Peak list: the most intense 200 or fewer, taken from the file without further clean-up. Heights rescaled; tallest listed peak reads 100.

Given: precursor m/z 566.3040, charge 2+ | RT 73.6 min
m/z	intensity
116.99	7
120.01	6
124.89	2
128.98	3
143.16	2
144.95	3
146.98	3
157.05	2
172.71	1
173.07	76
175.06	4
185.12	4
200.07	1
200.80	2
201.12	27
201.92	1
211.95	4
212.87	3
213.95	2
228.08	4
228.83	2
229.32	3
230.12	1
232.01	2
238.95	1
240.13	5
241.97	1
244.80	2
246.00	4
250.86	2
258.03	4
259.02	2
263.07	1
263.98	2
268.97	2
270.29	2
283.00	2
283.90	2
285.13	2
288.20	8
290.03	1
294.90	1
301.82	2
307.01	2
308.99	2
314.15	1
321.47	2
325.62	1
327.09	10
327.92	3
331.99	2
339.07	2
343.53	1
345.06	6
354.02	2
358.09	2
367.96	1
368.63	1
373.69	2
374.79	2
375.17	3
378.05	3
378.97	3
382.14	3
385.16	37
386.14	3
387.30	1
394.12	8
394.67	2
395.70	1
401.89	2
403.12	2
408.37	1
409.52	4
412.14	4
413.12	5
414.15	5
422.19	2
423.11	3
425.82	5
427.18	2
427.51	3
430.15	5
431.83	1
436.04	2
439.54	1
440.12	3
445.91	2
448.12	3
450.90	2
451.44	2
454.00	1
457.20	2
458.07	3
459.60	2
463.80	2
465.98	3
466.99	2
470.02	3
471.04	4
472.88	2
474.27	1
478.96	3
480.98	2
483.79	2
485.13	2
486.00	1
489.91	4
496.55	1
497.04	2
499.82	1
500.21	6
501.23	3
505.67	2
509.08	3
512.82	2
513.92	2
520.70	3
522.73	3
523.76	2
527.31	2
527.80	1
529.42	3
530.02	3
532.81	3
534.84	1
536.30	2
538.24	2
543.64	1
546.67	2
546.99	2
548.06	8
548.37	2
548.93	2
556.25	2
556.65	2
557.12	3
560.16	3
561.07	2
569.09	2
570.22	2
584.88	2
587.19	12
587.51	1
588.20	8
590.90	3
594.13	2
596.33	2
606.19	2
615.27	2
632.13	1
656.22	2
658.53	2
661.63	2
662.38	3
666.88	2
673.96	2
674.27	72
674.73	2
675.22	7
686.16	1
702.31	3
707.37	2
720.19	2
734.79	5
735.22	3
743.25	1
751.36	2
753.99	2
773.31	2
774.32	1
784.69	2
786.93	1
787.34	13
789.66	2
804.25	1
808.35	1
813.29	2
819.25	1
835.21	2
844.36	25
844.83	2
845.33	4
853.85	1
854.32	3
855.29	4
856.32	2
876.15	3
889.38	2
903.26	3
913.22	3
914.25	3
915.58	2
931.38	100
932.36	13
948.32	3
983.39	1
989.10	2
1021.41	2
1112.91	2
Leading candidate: SLSGLSSDPIR (prob. 0.99)
Mods: none
Formula: C47H82N14O18
Matched intensity: 48%
Bond coverage: 7 of 10
Protein match: Cbb3-type cytochrome c oxidase subunit (ccoP, Q0K9A9)
Protein's organism: Cupriavidus necator
Residues whose order the peaks leave open: S1-L2, S3-G4, P9-I10
Assigned peaks:
931.38	y9
173.07	a2
674.27	y6
385.16	y3
201.12	b2
844.36	y8 or b9
932.36	y9 13C
787.34	y7
587.19	y5
327.09	b4-H2O
394.12	y7^2+
500.21	y4
345.06	b4
175.06	y1
386.14	y3 13C
656.22	y6-H2O

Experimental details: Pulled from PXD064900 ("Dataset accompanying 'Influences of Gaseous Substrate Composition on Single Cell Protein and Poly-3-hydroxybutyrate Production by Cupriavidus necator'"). The sample comes from Cupriavidus necator H16. The sample: strain: H16 (ATCC 17699); material: cell pellet; medium: defined minimal medium DSM 55 modified. Proteolysis: trypsin. Measurements were performed with Orbitrap Fusion Lumos as the instrument. MS2 resolution: low (0.5 m/z tolerance).